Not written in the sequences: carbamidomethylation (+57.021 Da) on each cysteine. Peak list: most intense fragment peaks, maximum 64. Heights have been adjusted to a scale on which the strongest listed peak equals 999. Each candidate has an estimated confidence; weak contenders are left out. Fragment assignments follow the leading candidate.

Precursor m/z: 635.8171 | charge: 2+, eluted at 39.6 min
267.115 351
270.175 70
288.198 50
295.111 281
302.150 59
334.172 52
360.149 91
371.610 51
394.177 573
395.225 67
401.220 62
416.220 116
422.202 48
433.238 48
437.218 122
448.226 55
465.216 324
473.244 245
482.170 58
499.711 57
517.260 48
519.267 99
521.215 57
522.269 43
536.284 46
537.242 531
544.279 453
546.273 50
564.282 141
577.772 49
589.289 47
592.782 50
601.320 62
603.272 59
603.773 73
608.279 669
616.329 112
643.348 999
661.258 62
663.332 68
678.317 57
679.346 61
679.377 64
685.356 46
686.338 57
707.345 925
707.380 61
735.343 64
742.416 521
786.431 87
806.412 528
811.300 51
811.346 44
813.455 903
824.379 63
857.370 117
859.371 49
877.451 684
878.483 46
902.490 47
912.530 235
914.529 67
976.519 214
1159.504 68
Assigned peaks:
- y5, 537.242
- y6, 608.279
- y7, 707.345
- y8, 806.412
- y9, 877.451
- y10, 976.519
- b2, 295.111
- b3, 394.177
- b4, 465.216
- b5, 564.282
- y4-CH4SO, 416.220
- y5-CH4SO, 473.244
- y6-CH4SO, 544.279
- y7-CH4SO, 643.348
- y8-CH4SO, 742.416
- y9-CH4SO, 813.455
- b5-H2O, 546.273
- a2, 267.115
- a4, 437.218
- a5, 536.284
- int YVA, 334.172
Shortlist: {"MYVAVVAGTGM[+15.9949]R": "99%"}
Modifications: oxidation on M11; Elemental formula: C54H91N15O16S2; Mass error: -1.0 ppm; Intensity explained: 76%; Protein match: Transglutaminase-like domain-containing protein (LOC116057795, A0A8C9YM72); Observed mass: 1269.620 Da

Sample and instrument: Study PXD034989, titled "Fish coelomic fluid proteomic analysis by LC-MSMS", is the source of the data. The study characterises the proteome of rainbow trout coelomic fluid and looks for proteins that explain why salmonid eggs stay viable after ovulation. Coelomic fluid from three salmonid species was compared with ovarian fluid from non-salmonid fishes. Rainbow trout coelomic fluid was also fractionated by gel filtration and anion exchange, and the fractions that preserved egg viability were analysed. Digestion was done with trypsin. The peptides were measured on timsTOF Pro.